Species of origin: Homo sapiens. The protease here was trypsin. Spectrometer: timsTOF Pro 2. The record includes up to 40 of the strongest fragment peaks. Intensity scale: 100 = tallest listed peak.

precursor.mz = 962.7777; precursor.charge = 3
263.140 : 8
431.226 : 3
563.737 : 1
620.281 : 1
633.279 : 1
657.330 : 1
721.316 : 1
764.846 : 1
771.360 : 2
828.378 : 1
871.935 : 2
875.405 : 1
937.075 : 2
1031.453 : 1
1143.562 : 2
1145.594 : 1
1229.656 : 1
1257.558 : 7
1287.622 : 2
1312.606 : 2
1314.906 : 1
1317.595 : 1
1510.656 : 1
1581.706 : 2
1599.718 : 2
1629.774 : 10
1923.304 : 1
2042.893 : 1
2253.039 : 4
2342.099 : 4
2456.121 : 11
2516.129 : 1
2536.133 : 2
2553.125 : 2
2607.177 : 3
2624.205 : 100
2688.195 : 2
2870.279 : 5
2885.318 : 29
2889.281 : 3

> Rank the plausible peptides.
VVGDREN(deam)GSDNLPSSAGSGDKPLSDPAPF
ID confidence: 85%
Also possible: another sequence or form, probability 15%

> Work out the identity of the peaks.
263.140  y2
431.226  y4
633.279  y6
1143.562  y11
1287.622  y13
1629.774  y17
871.935  y18++
2516.129  y25
2688.195  y27
771.360  b7
828.378  b8
1257.558  b12
764.846  b15++
1599.718  b16
2456.121  b25
2553.125  b26
2624.205  b27
1312.606  b27++
563.737  b11-H2O++
620.281  b12-H2O++
1510.656  b15-H2O
1581.706  b16-H2O
2536.133  b26-NH3
2607.177  b27-NH3

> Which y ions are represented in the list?
y2, y4, y6, y11, y13, y17, y18, y25 and y27.

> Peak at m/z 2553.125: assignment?
Ion: b26. m/z: 2553.125. Corresponds to the first 26 residues (VVGDRENGSDNLPSSAGSGDKPLSDP), charge 1+.

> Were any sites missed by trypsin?
No cut occurred after R5, so the count is 1.

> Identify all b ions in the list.
b7, b8, b12, b15, b16, b25, b26 and b27.